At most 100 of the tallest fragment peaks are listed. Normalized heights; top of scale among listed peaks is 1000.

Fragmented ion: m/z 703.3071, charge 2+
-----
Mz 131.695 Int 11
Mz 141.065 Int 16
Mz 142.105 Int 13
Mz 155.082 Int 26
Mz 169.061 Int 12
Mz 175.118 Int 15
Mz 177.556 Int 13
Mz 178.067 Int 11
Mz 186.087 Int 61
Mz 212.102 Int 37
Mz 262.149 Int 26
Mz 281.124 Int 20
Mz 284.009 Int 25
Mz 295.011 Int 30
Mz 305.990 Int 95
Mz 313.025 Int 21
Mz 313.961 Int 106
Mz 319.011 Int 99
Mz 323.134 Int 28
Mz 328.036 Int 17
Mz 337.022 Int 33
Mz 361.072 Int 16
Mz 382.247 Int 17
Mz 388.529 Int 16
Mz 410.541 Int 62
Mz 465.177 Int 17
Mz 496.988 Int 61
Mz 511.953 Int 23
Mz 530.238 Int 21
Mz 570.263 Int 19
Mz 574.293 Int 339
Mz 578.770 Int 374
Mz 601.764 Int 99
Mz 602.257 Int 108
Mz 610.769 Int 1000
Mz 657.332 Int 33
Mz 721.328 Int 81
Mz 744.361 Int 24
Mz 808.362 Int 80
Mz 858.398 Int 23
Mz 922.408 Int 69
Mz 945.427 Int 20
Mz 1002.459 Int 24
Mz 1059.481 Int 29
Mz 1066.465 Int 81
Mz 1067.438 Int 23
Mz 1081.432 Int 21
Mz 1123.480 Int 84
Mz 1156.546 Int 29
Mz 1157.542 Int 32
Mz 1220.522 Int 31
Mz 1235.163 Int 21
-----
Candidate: ANPGGSNSM[+15.9949]PSQSR
How sure: 0.99
Mods: oxidation on M9
Molecular formula: C53H88N20O23S
Precursor error: -3.9 ppm
Explained intensity: 75%
Measured neutral mass: 1404.600 Da
Residues whose order the peaks leave open: A1-N2, G5-S6, P10-Q12
Labelled peaks:
ion	m/z
int. PG	155.082
b2-NH3	169.061
y1	175.118
b2	186.087
int. NP	212.102
y2	262.149
b4-NH3	323.134
y5	574.293
y12-CH4SO 2+	578.770
y12-H2O 2+	601.764
y12-NH3 2+	602.257
y12 2+	610.769
y6-CH4SO	657.332
y6	721.328
y7-CH4SO	744.361
y7	808.362
y8-CH4SO	858.398
y8	922.408
y10-CH4SO	1002.459
y11-CH4SO	1059.481
y10	1066.465
y11	1123.480
y12	1220.522

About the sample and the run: The biological source of the sample is Homo sapiens. These are HCD spectra.